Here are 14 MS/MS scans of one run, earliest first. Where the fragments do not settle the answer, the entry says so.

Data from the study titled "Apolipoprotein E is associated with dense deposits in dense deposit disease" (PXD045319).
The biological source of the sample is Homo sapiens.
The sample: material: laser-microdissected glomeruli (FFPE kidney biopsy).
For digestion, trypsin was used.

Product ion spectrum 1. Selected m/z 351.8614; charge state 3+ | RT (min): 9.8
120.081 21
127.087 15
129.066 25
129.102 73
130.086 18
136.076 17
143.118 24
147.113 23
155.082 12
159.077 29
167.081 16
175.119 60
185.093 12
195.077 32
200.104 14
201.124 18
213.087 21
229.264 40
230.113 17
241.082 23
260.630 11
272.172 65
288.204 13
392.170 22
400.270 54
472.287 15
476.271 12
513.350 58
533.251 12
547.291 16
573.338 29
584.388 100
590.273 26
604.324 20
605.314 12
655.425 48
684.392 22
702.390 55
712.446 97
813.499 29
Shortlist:
1) EE(-h2o)TGAALKPR (0.30)
2) E(-h2o)ETGAALKPR (0.30)
3) EET(-h2o)GAALKPR (0.25)
Fragment assignments for the first candidate: 175.119 [y1+], 272.172 [y2+], 400.270 [y3+], 513.350 [y4+], 584.388 [y5+], 655.425 [y6+], 712.446 [y7+], 813.499 [y8+], 241.082 [b2+], 213.087 [a2+], 129.066 [internal GA], 159.077 [internal TG], 200.104 [internal GAA], 230.113 [internal TGA]

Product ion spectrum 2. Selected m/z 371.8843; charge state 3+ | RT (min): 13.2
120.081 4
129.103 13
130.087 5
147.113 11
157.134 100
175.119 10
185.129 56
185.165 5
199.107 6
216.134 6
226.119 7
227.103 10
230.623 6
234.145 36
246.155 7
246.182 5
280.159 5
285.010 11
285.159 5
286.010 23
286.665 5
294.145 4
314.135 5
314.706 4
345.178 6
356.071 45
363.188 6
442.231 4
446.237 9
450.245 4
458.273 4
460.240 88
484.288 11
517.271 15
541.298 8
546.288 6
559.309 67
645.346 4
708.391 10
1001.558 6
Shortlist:
1) KAQGVLAAQ(deam)AR (0.80)
Fragment assignments: 175.119 [y1+], 246.155 [y2+], 446.237 [y4+], 517.271 [y5+], 484.288 [b5+]

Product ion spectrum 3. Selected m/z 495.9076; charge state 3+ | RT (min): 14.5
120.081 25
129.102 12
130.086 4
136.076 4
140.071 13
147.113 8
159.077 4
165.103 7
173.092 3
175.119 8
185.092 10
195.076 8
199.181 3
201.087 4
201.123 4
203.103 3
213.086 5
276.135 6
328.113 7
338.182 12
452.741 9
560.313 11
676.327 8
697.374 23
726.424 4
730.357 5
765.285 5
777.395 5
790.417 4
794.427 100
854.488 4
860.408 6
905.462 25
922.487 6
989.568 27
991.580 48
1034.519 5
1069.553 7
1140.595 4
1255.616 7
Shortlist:
1) ETDAFQPHK(fo)QTR (0.85)
PTMs: formylation on K9
Mass error: +0.1 ppm
Bonds covered: 8 of 11
Fragment assignments: 175.119 [y1+], 560.313 [y4+], 697.374 [y5+], 794.427 [y6+], 922.487 [y7+], 1069.553 [y8+], 1140.595 [y9+], 1255.616 [y10+], 777.395 [y6-NH3+], 905.462 [y7-NH3+], 452.741 [y7-H2O++], 213.086 [b2-H2O+], 328.113 [b3-H2O+], 203.103 [a2+], 276.135 [internal FQ], 120.081 [imm. F]

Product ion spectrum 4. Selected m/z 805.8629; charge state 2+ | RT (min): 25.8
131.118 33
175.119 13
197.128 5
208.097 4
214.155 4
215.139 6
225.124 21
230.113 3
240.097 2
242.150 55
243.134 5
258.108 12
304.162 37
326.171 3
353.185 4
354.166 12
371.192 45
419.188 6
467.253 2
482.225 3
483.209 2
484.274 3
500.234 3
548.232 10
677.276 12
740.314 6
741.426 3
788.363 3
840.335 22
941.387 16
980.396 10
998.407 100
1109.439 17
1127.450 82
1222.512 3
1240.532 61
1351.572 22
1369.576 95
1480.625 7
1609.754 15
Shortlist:
1) LQELEGTYEEN(deam)ER (0.99)
PTMs: deamidation on N11
Mass error: +0.3 ppm
Bonds covered: 11 of 12
Fragment assignments: 175.119 [y1+], 304.162 [y2+], 419.188 [y3+], 548.232 [y4+], 677.276 [y5+], 840.335 [y6+], 941.387 [y7+], 998.407 [y8+], 1127.450 [y9+], 1240.532 [y10+], 1369.576 [y11+], 242.150 [b2+], 371.192 [b3+], 484.274 [b4+], 980.396 [y8-H2O+], 1109.439 [y9-H2O+], 1222.512 [y10-H2O+], 1351.572 [y11-H2O+], 740.314 [y12-H2O++], 225.124 [b2-NH3+], 353.185 [b3-H2O+], 354.166 [b3-NH3+], 467.253 [b4-NH3+], 214.155 [a2+], 215.139 [internal EL-CO], 230.113 [internal QE-CO], 240.097 [internal QE-H2O], 243.134 [internal EL], 258.108 [internal QE], 500.234 [internal QELE]

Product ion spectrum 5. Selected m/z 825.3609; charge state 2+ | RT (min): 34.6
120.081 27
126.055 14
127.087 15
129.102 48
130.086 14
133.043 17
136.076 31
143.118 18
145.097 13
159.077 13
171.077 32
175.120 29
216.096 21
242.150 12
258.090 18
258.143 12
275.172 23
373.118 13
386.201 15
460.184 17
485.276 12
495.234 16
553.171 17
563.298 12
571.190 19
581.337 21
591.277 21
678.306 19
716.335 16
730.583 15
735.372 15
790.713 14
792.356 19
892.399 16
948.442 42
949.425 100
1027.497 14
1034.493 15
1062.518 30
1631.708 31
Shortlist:
1) C(cam)PDN(deam)TLGVDC(cam)IEQK (0.25)
2) C(cam)PDNTLGVDC(cam)IEQ(deam)K (0.10)
Fragment assignments for the first candidate: 275.172 [y2+], 792.356 [y6+], 948.442 [y8+], 258.090 [b2+], 373.118 [b3+], 129.102 [y1-H2O+], 130.086 [y1-NH3+], 258.143 [y2-NH3+], 386.201 [y3-H2O+], 571.190 [b5-H2O+], 133.043 [a1+]

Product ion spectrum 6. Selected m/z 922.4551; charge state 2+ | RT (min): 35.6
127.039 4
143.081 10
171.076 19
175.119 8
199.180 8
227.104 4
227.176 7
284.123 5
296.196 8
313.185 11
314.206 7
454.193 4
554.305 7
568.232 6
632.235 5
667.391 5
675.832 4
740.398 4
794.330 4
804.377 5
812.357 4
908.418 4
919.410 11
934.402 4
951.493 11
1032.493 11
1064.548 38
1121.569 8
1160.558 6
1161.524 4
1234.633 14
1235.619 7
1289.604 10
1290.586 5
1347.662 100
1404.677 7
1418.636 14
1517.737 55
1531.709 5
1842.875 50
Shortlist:
1) IAQLEEQLDNETK(fo)ER (0.80)
2) IAQLEEQLDNET(fo)KER (0.10)
Fragment assignments for the first candidate: 175.119 [y1+], 804.377 [y6+], 919.410 [y7+], 1032.493 [y8+], 1160.558 [y9+], 1289.604 [y10+], 1418.636 [y11+], 1531.709 [y12+], 313.185 [b3+]

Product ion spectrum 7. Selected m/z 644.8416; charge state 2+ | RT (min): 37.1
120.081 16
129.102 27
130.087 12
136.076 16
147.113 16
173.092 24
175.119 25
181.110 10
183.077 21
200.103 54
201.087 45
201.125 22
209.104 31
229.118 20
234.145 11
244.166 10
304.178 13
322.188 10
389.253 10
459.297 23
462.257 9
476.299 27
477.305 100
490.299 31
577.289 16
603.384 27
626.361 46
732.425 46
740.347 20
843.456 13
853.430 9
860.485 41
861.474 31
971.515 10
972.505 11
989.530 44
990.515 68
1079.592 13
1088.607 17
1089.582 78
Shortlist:
1) AQ(deam)VEQELTTLR (0.35)
2) AQVEQ(deam)ELTTLR (0.15)
Fragment assignments for the first candidate: 175.119 [y1+], 389.253 [y3+], 490.299 [y4+], 603.384 [y5+], 732.425 [y6+], 860.485 [y7+], 989.530 [y8+], 1088.607 [y9+], 201.087 [b2+], 843.456 [y7-NH3+], 971.515 [y8-H2O+], 972.505 [y8-NH3+], 183.077 [b2-H2O+], 173.092 [a2+]

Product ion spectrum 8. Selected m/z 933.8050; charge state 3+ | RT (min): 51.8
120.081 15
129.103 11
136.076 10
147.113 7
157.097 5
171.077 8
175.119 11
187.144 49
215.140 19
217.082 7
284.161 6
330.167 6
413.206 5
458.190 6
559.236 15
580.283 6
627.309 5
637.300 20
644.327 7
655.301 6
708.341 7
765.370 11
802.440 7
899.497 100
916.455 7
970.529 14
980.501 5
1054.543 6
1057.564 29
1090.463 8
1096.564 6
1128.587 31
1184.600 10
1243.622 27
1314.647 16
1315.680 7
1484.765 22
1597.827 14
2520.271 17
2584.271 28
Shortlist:
1) TLSELM(ox)SQTGHLGLAN(deam)ASAPSGEQLLR via the M+1 peak (0.90)
PTMs: oxidation on M6 and deamidation on N16
Bonds covered: 12 of 26
Fragment assignments: 175.119 [y1+], 802.440 [y7+], 899.497 [y8+], 970.529 [y9+], 1057.564 [y10+], 1128.587 [y11+], 1243.622 [y12+], 1054.543 [y21++], 1184.600 [y23++], 2584.271 [y25+], 215.140 [b2+], 1314.647 [b12+], 1484.765 [b14+], 2520.271 [y25-CH4SO+], 284.161 [b3-H2O+], 413.206 [b4-H2O+], 187.144 [a2+], 217.082 [internal SE], 330.167 [internal LSE]

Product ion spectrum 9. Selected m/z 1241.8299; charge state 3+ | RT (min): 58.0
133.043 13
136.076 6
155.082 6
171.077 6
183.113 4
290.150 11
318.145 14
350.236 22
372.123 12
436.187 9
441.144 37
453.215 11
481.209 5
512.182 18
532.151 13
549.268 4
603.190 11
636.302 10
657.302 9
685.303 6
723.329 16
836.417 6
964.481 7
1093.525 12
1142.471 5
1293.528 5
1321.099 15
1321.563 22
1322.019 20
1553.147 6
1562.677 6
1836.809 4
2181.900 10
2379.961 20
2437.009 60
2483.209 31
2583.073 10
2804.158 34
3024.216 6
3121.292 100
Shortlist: no confident match

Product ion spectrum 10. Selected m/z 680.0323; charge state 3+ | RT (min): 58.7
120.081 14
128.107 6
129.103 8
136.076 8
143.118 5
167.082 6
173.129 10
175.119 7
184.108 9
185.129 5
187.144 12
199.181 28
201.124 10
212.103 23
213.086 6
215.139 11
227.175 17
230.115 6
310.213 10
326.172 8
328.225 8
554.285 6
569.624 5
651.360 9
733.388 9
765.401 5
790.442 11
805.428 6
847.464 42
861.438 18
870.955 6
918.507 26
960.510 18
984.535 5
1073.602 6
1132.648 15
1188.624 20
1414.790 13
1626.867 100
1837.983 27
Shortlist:
1) VTPNPDLLDLVQTADEK(me)R (0.55)
2) VTPNPDLLDLVQTADE(me)KR (0.15)
3) VTPNPDLLDLVQTAD(me)EKR (0.10)
Fragment assignments for the first candidate: 175.119 [y1+], 733.388 [y6+], 861.438 [y7+], 960.510 [y8+], 1073.602 [y9+], 1188.624 [y10+], 651.360 [y11++], 1414.790 [y12+], 765.401 [y13++], 1626.867 [y14+], 870.955 [y15++], 1837.983 [y16+], 201.124 [b2+], 805.428 [y14-NH3++], 173.129 [a2+], 184.108 [internal PN-CO], 199.181 [internal LL-CO], 212.103 [internal PN], 213.086 [internal PD], 227.175 [internal LL], 230.115 [internal QT], 326.172 [internal PDL], 554.285 [internal PDLLD]

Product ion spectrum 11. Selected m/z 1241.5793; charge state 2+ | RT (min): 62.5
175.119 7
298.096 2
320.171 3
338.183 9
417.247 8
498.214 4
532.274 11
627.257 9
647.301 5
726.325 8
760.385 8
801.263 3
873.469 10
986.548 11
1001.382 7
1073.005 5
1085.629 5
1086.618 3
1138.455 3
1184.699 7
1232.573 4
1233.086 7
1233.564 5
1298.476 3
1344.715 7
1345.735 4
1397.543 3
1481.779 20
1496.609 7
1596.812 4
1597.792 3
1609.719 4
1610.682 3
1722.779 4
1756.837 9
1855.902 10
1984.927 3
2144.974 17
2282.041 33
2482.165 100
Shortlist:
1) SIHC(cam)EVC(cam)DHC(cam)VVLLLDDLER (0.99)
PTMs: carbamidomethylation on C4, carbamidomethylation on C7 and carbamidomethylation on C10
Mass error: -0.4 ppm
Bonds covered: 17 of 19
Termini: one end was not made by the enzyme
Fragment assignments: 175.119 [y1+], 417.247 [y3+], 532.274 [y4+], 647.301 [y5+], 760.385 [y6+], 873.469 [y7+], 986.548 [y8+], 1085.629 [y9+], 1184.699 [y10+], 1344.715 [y11+], 1481.779 [y12+], 1596.812 [y13+], 1756.837 [y14+], 1855.902 [y15+], 2144.974 [y17+], 1073.005 [y17++], 2282.041 [y18+], 338.183 [b3+], 498.214 [b4+], 627.257 [b5+], 726.325 [b6+], 1001.382 [b8+], 1298.476 [b10+], 1397.543 [b11+], 1496.609 [b12+], 1722.779 [b14+], 320.171 [b3-H2O+], 1232.573 [precursor-H2O++], 2482.165 [precursor+], 298.096 [internal HC(cam)]

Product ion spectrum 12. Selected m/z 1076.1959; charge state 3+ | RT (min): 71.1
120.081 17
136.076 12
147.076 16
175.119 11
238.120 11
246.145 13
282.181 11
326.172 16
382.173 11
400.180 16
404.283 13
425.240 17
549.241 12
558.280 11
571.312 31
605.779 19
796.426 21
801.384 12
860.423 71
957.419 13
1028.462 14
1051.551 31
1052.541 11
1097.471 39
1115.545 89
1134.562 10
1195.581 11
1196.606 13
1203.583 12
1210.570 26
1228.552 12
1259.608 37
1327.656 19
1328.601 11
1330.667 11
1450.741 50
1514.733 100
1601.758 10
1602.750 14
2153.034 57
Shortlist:
1) AN(deam)NNIDALEASIVISVSPSAGSPSAPGSSM(ox)PIR (0.20)
2) ANN(deam)NIDALEASIVISVSPSAGSPSAPGSSM(ox)PIR (0.15)
3) ANNN(deam)IDALEASIVISVSPSAGSPSAPGSSM(ox)PIR (0.15)
4) ANNNIDALEASIVISVSPSAGSPSAP(ox)GSSMPIR via the M+1 peak (0.05)
Fragment assignments for the first candidate: 175.119 [y1+], 860.423 [y8+], 1115.545 [y11+], 558.280 [y11++], 1259.608 [y13+], 1514.733 [y16+], 1601.758 [y17+], 801.384 [y17++], 1051.551 [y11-CH4SO+], 1097.471 [b11-NH3+], 1210.570 [b12-NH3+], 400.180 [internal PSAGS], 1602.750 [y17+ 13C]

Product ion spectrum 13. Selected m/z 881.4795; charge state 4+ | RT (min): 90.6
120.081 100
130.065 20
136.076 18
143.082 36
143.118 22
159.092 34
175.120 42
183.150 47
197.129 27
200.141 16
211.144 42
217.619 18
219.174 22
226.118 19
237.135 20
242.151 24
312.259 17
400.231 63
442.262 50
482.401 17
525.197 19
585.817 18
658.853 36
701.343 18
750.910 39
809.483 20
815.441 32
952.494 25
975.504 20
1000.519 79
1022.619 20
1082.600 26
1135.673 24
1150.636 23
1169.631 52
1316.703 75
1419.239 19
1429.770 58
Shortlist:
1) AAVPIVNLKDELLFPSWEALFSGSEGPLK(me)PGAR (0.30)
2) AAVPIVNLKDELLFPSWEALFSGSE(me)GPLKPGAR (0.10)
Fragment assignments for the first candidate: 175.120 [y1+], 400.231 [y4+], 1082.600 [y11+], 1169.631 [y12+], 1316.703 [y13+], 658.853 [y13++], 1429.770 [y14+], 750.910 [y15++], 815.441 [y16++], 1000.519 [y19++], 143.082 [b2+], 242.151 [b3+], 183.150 [internal PI-CO], 197.129 [internal VP], 211.144 [internal PI], 226.118 [internal PGA], 120.081 [imm. F], 159.092 [imm. W]

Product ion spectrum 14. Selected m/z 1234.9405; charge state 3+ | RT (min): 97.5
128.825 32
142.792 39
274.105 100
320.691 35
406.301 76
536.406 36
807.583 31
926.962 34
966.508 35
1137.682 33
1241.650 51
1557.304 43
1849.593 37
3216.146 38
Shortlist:
1) SADMWSFAVLLWELVTREVPFADLSNM(ox)EIGMK via the M+1 peak (0.25)
2) SADMWSFAVLLWELVTREVPFADLSNMEIGM(ox)K via the M+1 peak (0.20)
3) SADMWSFAVLLWELVTREVP(ox)FADLSNMEIGMK via the M+1 peak (0.10)
Fragment assignments for the first candidate: 926.962 [y16++], 274.105 [b3+]